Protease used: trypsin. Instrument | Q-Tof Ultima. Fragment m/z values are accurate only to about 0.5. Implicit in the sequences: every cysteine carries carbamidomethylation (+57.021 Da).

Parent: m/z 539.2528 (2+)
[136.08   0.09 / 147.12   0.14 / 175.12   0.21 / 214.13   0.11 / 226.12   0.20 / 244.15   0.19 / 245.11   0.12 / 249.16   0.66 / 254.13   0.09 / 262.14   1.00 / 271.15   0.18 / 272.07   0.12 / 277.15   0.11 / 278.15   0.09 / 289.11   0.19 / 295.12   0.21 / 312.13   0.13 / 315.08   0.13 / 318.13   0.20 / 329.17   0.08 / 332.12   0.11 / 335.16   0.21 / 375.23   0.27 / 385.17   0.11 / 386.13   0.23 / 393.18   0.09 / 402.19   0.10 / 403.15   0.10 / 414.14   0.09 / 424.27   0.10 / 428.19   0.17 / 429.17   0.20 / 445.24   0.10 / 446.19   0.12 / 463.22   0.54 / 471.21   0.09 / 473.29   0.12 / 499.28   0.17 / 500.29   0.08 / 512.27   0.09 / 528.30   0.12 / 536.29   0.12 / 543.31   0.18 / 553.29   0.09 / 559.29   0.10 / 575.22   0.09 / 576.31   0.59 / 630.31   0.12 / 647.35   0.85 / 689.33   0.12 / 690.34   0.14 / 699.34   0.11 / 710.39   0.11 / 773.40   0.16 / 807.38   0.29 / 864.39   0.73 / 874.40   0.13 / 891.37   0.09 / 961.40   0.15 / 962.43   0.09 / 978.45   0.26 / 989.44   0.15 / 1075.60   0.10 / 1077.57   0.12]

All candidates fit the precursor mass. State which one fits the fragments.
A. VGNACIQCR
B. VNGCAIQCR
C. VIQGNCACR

The peptide is VNGCAIQCR (B).

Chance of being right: 99%
What each peak is:
175.12: y1
214.13: b2
254.13: b3-NH3
271.15: b3
318.13: y2-NH3
335.16: y2
414.14: b4-NH3
445.24: y3-H2O
446.19: y3-NH3
463.22: y3
559.29: y4-NH3
576.31: y4
630.31: y5-NH3
647.35: y5
807.38: y6
864.39: y7
961.40: y8-NH3
962.43: y8-NH3+i
978.45: y8